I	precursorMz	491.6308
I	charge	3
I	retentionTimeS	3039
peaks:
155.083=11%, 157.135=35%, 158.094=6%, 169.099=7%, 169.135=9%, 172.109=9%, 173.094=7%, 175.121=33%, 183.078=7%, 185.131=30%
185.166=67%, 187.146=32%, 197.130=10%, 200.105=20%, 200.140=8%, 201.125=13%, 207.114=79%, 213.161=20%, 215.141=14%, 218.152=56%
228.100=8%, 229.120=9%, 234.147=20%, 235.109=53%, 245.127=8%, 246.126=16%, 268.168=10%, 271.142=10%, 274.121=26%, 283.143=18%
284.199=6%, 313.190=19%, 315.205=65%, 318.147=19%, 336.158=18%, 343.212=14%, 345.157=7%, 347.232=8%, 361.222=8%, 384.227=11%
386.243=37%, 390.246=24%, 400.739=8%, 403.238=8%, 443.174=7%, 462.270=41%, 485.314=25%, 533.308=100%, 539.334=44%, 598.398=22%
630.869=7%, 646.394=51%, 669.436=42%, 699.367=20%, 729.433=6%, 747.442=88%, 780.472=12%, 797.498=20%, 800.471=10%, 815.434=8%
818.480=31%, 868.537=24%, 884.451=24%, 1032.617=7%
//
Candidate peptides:
* VIVETTK(cam)QAVLSK	30%
* something else	70%
Fragment ions:
234.147  y2
347.232  y3
1032.617  y9
630.869  y11++
213.161  b2
215.141  y4-NH3++
185.166  a2

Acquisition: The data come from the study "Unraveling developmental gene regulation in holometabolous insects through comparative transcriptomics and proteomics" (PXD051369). The biological source of the sample is Bombyx mori. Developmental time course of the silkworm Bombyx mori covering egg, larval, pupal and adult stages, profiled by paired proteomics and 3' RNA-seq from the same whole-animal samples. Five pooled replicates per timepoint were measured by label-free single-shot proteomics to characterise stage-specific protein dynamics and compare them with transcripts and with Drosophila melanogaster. Conditions of this sample: material: whole animal; time: egg, freshly laid (white); stage: egg. enzyme=trypsin. Instrument = Orbitrap Exploris 480; fragmentation = HCD.